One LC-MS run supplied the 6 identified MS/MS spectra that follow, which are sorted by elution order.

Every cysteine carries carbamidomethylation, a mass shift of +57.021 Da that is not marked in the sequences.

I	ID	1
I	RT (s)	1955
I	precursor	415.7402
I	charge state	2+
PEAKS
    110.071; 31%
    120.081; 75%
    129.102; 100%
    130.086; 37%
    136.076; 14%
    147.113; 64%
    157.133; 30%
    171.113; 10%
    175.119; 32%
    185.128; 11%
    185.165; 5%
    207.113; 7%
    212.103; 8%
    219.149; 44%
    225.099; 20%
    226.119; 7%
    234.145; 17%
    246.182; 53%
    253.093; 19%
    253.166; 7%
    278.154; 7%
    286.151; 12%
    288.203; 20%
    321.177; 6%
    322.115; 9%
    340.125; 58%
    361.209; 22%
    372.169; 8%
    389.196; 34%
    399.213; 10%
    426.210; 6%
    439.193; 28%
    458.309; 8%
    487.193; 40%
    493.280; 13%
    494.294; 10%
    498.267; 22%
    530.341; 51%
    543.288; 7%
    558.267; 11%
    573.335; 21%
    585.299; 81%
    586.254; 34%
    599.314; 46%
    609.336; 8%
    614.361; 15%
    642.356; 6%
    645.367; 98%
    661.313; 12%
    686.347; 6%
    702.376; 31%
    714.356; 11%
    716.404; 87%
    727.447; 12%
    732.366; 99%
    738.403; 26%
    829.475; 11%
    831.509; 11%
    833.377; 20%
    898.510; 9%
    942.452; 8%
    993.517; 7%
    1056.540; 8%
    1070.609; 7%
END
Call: KEDIGIR (confidence 90%)
Fragment assignments:
y1	175.119
y2	288.203
y4	458.309
y5	573.335
y6	702.376

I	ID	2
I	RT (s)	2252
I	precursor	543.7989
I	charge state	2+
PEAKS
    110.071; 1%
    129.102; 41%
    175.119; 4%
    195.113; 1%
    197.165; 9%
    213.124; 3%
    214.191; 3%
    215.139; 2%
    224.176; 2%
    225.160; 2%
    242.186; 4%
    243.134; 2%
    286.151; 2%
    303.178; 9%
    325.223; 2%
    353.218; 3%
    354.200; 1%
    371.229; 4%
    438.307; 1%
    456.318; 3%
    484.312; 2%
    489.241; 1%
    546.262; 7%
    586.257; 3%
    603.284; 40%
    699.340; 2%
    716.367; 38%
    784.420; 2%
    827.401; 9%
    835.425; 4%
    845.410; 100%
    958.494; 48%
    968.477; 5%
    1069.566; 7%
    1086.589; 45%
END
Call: KIELGGGEQR (confidence 99%)
Fragment assignments:
y1	175.119
a2	214.191
int IE-CO	215.139
b2-H2O	224.176
b2-NH3	225.160
b2	242.186
int IE	243.134
y2-NH3	286.151
y2	303.178
b3-H2O	353.218
b3-NH3	354.200
b3	371.229
a4	456.318
b4	484.312
y4	489.241
y5	546.262
y6-NH3	586.257
y6	603.284
y7-NH3	699.340
y7	716.367
b8	784.420
y8-H2O	827.401
y8	845.410
y9	958.494
p	1086.589

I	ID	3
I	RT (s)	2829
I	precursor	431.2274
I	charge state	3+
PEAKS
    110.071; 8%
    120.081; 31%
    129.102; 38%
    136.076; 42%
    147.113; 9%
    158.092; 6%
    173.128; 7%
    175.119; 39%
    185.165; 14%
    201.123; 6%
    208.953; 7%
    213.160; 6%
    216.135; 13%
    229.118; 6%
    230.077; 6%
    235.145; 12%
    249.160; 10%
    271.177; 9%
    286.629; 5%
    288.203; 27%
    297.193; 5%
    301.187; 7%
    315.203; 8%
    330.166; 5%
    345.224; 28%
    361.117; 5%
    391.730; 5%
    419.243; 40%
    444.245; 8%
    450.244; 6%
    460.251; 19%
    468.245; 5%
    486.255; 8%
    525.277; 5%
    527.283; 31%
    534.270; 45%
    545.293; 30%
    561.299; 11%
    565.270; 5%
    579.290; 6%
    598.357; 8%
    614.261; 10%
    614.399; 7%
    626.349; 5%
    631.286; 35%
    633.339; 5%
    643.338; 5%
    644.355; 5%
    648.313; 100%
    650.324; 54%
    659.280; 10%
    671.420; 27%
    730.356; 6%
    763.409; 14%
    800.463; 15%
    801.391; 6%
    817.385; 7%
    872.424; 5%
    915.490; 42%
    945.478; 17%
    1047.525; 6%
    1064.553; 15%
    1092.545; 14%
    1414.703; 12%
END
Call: SKVETVNDMIR (confidence 99%)
Fragment assignments:
y1-NH3	158.092
int TV-CO	173.128
y1	175.119
int TV	201.123
b2	216.135
int VE	229.118
int ND	230.077
y2-NH3	271.177
y2	288.203
b3-H2O	297.193
b3	315.203
int VET	330.166
int NDM	361.117
y3	419.243
b4	444.245
b5-H2O	527.283
y4	534.270
b5	545.293
b6-H2O	626.349
y5-NH3	631.286
b6	644.355
y5	648.313
y6-NH3	730.356

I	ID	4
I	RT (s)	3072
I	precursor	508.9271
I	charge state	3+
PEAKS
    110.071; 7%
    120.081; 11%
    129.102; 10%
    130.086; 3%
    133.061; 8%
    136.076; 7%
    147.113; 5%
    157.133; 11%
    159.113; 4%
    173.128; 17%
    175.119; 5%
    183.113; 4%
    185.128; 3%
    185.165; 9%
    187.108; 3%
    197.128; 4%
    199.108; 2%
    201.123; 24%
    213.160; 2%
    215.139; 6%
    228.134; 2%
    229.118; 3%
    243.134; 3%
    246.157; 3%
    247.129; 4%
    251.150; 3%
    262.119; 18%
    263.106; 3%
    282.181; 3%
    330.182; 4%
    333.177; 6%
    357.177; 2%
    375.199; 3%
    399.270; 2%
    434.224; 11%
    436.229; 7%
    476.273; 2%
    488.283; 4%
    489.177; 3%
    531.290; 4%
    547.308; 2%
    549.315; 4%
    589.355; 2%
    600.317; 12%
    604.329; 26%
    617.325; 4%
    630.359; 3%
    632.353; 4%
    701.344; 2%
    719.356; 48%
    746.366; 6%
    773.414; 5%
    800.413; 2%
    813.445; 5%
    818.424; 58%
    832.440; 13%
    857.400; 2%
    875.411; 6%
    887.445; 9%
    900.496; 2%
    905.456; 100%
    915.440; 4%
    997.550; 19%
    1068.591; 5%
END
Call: HLANLTEEELEAR (confidence 90%)
Fragment assignments:
imm(H)	110.071
y1	175.119
y2	246.157
b2	251.150
y3	375.199
b4	436.229
y4	488.283
b5	549.315
y5	617.325
b6-H2O	632.353
y6	746.366
y7-H2O	857.400
y7	875.411

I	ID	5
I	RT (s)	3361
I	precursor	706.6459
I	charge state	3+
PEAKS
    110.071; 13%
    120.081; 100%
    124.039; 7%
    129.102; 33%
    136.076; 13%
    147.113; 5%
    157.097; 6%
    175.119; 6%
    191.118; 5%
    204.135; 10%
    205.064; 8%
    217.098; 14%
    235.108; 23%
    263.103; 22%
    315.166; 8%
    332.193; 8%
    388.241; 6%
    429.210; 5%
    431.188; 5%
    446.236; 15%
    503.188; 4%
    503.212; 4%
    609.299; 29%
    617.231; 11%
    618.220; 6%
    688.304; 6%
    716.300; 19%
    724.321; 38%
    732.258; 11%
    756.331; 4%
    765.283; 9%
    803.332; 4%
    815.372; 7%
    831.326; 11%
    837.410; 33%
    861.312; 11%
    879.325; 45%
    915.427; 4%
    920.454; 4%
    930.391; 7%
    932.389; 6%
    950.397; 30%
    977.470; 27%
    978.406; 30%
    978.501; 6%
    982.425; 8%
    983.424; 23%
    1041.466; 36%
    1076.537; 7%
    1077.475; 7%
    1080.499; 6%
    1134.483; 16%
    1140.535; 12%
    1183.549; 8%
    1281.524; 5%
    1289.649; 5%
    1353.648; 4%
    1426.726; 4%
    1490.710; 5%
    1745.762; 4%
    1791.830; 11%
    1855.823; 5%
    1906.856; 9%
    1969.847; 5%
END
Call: FDSDYHNVVGM[Oxidation]LDYNQGK (confidence 99%)
Fragment assignments:
imm(H)	110.071
imm(F)	120.081
y1-H2O	129.102
imm(Y)	136.076
y1	147.113
int VG	157.097
y2	204.135
int GM[Oxidation]	205.064
a2	235.108
b2	263.103
y3-NH3	315.166
y3	332.193
y4-NH3	429.210
y4	446.236
int SDYH	503.188
y5	609.299
y6	724.321
b6	765.283
y7	837.410
b7-H2O	861.312
b7	879.325
y9-CH4SO	977.470
y9	1041.466
y10-CH4SO	1076.537
b10	1134.483
y10	1140.535
b11	1281.524
y12-CH4SO	1289.649
y12	1353.648
y13	1490.710
y16-CH4SO	1791.830
y16	1855.823
y17-CH4SO	1906.856

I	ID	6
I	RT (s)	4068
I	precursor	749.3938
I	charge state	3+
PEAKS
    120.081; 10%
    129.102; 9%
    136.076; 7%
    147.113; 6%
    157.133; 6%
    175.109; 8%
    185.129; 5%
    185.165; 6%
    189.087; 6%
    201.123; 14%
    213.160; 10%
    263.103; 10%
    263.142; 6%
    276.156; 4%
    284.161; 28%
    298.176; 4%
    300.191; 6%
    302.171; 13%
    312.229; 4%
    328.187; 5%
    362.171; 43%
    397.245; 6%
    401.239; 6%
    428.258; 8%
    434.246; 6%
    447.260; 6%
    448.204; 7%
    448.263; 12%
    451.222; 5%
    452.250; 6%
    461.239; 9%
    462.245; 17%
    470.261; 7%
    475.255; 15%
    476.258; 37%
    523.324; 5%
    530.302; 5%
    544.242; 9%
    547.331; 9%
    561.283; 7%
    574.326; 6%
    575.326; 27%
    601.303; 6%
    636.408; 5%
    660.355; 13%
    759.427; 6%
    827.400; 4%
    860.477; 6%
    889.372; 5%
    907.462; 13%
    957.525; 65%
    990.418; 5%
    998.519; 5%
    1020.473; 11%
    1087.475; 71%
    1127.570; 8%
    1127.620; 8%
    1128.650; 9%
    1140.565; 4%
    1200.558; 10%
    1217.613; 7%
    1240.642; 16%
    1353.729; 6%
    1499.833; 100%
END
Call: TTVFNATNNGVGLPTVVIGDEK (confidence 98%)
Fragment assignments:
imm(F)	120.081
y1-H2O	129.102
y1	147.113
a2	175.109
y2	276.156
b3-H2O	284.161
int PTV	298.176
int TVV	300.191
b3	302.171
int VVI	312.229
int PTVV	397.245
y4	448.204
y9-H2O²⁺	470.261
y5	561.283
y6	660.355
y7	759.427
y8	860.477
y9	957.525
b10	1020.473
y11	1127.620

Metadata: Cleaved with trypsin. Spectrometer: Orbitrap Exploris 480.